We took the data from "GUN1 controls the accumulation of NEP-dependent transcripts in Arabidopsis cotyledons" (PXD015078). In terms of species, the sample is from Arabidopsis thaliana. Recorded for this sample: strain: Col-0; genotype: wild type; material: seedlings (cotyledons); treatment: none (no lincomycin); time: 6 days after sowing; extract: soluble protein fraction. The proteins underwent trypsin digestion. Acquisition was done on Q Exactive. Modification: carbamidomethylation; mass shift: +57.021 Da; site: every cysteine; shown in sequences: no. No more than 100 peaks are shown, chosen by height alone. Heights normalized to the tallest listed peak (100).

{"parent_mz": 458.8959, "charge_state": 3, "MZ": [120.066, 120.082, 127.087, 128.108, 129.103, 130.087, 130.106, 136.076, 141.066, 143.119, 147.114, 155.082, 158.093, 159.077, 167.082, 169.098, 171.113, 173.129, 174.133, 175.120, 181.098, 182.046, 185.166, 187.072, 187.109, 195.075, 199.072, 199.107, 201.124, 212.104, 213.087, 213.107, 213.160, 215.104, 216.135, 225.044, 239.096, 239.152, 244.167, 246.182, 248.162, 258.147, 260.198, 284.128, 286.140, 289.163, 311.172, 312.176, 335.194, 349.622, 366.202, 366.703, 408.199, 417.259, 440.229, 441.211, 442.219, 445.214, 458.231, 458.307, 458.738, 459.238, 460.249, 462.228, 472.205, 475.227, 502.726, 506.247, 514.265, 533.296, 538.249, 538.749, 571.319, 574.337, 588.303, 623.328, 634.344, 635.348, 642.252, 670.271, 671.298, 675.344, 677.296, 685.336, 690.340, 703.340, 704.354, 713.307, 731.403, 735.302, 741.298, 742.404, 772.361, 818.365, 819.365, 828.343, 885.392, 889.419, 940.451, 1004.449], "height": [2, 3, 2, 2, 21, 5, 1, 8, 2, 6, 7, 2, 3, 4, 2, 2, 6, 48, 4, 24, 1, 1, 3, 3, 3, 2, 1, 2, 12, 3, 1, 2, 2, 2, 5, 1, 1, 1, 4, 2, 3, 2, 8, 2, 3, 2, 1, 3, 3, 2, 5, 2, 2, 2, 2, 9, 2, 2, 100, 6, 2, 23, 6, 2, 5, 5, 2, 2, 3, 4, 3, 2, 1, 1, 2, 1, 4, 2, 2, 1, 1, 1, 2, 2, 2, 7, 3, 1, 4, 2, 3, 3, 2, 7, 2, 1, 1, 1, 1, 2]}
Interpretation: SLVADM(+15.99)GNHVSKT
Confidence: 99%
Molecular formula: C56H95N17O21S
Error: +3.6 ppm
Share of listed intensity explained: 19%
Bonds covered: 8 of 12
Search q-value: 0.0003
Precursor neutral mass: 1373.666 Da
Assignments:
| m/z | ion |
|---|---|
| 120.066 | y1 |
| 248.162 | y2 |
| 335.194 | y3 |
| 571.319 | y5 |
| 889.419 | y8 |
| 445.214 | y8++ |
| 1004.449 | y9 |
| 502.726 | y9++ |
| 538.249 | y10++ |
| 201.124 | b2 |
| 940.451 | y9-CH4SO |
| 506.247 | y10-CH4SO++ |
| 173.129 | a2 |
| 286.140 | VAD internal |
| 408.199 | GNHV internal |
| 174.133 | a2 isotope |
| 538.749 | y10++ isotope |